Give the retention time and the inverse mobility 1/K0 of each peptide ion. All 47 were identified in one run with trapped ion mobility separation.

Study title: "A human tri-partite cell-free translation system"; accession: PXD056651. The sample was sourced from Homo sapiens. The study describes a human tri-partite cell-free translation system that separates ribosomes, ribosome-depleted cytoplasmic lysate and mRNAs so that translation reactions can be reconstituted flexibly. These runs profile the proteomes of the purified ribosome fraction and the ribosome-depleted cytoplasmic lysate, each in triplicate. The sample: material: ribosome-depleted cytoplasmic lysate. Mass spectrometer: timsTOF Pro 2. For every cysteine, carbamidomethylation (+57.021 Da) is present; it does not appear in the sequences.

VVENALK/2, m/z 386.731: 18.5 min, 1/K0 0.740
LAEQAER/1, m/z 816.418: 9.8 min, 1/K0 1.164
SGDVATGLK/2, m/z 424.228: 19.2 min, 1/K0 0.742
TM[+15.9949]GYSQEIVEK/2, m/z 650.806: 30.5 min, 1/K0 0.938
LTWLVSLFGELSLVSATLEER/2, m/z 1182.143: 106.7 min, 1/K0 1.301
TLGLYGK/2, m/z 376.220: 36.3 min, 1/K0 0.734
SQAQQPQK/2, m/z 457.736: 6.9 min, 1/K0 0.770
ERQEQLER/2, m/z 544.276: 9.3 min, 1/K0 0.856
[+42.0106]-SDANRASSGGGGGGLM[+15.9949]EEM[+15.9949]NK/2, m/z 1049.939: 71.9 min, 1/K0 1.171
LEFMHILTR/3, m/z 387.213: 72.7 min, 1/K0 0.759
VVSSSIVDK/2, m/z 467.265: 25.4 min, 1/K0 0.792
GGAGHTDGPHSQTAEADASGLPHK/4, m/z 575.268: 17.6 min, 1/K0 0.875
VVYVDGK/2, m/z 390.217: 20.5 min, 1/K0 0.745
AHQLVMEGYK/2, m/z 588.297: 28.7 min, 1/K0 0.888
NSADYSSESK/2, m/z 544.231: 9.1 min, 1/K0 0.817
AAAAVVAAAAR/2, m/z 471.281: 29.4 min, 1/K0 0.851
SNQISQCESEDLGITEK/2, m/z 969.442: 48.2 min, 1/K0 1.120
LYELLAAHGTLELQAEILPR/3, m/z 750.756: 99.3 min, 1/K0 1.020
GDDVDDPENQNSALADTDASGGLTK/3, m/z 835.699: 51.9 min, 1/K0 1.030
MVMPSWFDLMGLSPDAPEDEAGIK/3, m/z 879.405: 105.2 min, 1/K0 0.950
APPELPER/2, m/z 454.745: 31.4 min, 1/K0 0.768
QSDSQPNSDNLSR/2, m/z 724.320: 14.3 min, 1/K0 0.924
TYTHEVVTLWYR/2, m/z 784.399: 65.7 min, 1/K0 1.048
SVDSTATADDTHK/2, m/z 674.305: 9.5 min, 1/K0 0.962
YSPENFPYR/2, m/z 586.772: 48.7 min, 1/K0 0.885
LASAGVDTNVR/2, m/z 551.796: 28.3 min, 1/K0 0.878
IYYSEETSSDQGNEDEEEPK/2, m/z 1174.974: 33.6 min, 1/K0 1.190
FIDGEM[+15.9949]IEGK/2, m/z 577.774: 40.9 min, 1/K0 0.891
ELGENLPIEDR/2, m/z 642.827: 57.6 min, 1/K0 0.938
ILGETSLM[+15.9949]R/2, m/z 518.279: 40.3 min, 1/K0 0.863
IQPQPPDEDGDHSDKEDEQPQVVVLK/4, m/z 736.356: 52.4 min, 1/K0 0.975
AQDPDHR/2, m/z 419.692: 1.3 min, 1/K0 0.733
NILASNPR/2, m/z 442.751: 25.5 min, 1/K0 0.793
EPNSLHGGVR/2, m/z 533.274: 12.0 min, 1/K0 0.851
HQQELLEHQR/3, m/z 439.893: 11.8 min, 1/K0 0.742
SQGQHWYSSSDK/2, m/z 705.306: 15.1 min, 1/K0 0.939
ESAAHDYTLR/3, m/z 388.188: 19.2 min, 1/K0 0.755
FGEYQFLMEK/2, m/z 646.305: 75.0 min, 1/K0 0.948
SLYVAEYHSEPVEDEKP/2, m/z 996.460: 50.3 min, 1/K0 1.180
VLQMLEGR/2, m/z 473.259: 48.9 min, 1/K0 0.806
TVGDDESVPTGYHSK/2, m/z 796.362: 25.8 min, 1/K0 0.988
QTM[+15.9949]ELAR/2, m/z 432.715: 11.9 min, 1/K0 0.794
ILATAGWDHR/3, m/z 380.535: 38.3 min, 1/K0 0.726
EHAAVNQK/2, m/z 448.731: 2.9 min, 1/K0 0.750
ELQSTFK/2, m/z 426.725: 25.3 min, 1/K0 0.753
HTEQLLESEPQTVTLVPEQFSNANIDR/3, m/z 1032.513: 85.2 min, 1/K0 1.063
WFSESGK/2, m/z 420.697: 28.8 min, 1/K0 0.741